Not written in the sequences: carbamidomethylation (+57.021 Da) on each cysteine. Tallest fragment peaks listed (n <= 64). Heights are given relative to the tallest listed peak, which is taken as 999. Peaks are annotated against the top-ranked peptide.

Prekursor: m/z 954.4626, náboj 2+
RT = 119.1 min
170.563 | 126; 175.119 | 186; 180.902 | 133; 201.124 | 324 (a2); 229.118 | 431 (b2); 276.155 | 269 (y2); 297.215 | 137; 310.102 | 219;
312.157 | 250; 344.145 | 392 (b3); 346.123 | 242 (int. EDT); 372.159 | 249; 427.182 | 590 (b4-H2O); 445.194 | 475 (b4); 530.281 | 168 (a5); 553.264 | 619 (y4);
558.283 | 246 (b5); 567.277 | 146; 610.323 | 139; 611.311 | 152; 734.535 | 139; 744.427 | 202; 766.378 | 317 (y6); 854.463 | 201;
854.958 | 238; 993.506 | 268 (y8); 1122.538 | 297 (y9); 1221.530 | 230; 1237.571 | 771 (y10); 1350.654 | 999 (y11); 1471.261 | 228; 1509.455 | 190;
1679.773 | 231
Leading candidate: VEDTILDENLNVNYEK [99%]
Modified residues: none
Formula: C82H130N20O32
Calculated mass: 1906.9160 Da
Precursor mass error: -2.8 ppm
Intensity explained: 65%
Organism: Aquifex aeolicus
Neutral mass: 1906.911 Da

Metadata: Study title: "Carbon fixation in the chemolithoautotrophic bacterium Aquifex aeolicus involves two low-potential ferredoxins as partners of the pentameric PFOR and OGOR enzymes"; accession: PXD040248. Derived from Aquifex aeolicus. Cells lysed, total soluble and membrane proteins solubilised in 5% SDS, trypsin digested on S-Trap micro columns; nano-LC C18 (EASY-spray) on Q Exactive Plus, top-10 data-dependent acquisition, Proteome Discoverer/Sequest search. Experimental condition: strain: VF5; material: cells; medium: SME mineral medium with thiosulfate under H2/CO2; time: late exponential phase; extract: total protein extract (5% SDS), S-Trap digestion. Digestion of the proteins employed trypsin. The fragmentation method was HCD.